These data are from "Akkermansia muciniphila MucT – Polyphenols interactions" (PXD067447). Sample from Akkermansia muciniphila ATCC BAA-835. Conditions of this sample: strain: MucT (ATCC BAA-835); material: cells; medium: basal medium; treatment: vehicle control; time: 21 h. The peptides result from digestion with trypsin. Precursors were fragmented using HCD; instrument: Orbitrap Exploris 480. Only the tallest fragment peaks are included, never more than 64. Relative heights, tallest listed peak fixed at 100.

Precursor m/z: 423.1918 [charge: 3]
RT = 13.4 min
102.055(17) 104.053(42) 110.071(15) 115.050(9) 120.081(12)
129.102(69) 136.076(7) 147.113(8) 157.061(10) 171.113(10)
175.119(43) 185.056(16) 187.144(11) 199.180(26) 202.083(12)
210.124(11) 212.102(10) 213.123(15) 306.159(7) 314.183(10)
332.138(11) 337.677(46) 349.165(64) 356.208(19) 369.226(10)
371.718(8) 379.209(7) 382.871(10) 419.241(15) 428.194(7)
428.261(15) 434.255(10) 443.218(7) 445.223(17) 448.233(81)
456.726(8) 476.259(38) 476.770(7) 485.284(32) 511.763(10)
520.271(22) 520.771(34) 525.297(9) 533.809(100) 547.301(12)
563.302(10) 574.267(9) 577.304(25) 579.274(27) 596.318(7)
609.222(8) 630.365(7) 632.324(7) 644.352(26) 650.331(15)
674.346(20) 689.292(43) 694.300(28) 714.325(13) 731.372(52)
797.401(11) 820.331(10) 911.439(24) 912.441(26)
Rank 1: KGQMEDMVC[+71.0371]R
P(correct): 90%
Modified residues: propionamide on C9
Molecular formula: C49H86N16O17S3
Calculated mass: 1266.5519 Da
Mass error: +1.3 ppm
Protein: Large ribosomal subunit assembly factor BipA (bipA, B2UQ24)
Location: 428-437
Protein's organism: Akkermansia muciniphila
Neutral mass: 1266.554 Da
Identified fragments: [(175.119, "y1"), (349.165, "y2"), (448.233, "y3"), (579.274, "y4"), (694.300, "y5"), (314.183, "b3"), (445.223, "b4"), (574.267, "b5"), (689.292, "b6"), (820.331, "b7"), (332.138, "y2-NH3"), (428.194, "b4-NH3"), (102.055, "imm E"), (104.053, "imm M")]